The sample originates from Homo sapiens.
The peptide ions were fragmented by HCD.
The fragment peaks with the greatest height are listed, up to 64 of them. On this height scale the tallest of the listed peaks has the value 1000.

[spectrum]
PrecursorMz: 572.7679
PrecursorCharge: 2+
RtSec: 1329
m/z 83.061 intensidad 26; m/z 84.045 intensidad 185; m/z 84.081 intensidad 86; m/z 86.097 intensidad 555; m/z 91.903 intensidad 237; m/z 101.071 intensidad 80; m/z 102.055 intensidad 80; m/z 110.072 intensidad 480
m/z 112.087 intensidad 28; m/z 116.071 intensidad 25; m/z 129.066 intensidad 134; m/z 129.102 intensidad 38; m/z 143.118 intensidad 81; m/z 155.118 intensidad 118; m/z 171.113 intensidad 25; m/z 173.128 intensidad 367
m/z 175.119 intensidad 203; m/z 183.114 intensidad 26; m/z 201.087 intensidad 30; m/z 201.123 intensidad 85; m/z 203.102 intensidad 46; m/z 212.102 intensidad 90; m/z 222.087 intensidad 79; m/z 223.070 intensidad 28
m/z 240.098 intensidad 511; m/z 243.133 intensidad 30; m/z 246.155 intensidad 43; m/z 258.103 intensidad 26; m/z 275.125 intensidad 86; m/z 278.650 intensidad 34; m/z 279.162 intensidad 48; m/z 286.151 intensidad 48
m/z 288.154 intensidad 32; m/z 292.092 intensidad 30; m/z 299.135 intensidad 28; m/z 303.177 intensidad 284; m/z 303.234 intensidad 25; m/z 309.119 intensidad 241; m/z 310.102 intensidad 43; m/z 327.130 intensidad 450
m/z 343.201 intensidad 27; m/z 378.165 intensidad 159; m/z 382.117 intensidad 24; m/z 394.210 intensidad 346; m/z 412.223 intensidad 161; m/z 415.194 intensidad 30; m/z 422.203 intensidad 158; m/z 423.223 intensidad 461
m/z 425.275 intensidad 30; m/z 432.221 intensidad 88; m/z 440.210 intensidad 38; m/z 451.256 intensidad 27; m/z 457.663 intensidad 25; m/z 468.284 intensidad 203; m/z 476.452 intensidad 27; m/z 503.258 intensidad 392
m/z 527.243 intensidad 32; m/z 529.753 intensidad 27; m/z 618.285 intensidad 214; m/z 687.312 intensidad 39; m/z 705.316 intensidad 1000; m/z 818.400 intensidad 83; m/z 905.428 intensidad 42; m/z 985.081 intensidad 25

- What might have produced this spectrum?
  (pyro)-QQSISDAEQR
ID confidence: 0.99

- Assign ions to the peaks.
  84.045 a1, 86.097 immonium L/I, 101.071 immonium Q, 102.055 immonium E, 112.087 immonium R-NH3, 173.128 int SI-CO, 175.119 y1, 183.114 int SI-H2O, 201.087 int AE, 201.123 int SI, 212.102 a2, 222.087 b2-H2O, 223.070 b2-NH3, 240.098 b2, 286.151 y2-NH3, 288.154 int SIS, 299.135 a3, 303.177 y2, 309.119 b3-H2O, 310.102 b3-NH3, 327.130 b3, 415.194 y3-NH3, 422.203 b4-H2O, 432.221 y3, 440.210 b4, 503.258 y4, 527.243 b5, 618.285 y5, 705.316 y6, 818.400 y7, 905.428 y8

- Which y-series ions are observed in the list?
  y1, y2, y3, y4, y5, y6, y7 and y8.

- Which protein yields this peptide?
  Keratin, type II cytoskeletal 1 (KRT1, P04264), residues 423 to 432.

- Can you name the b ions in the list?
  b2, b3, b4 and b5.

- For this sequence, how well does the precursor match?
  m/z (calc) = 572.7651; error = +4.9 ppm.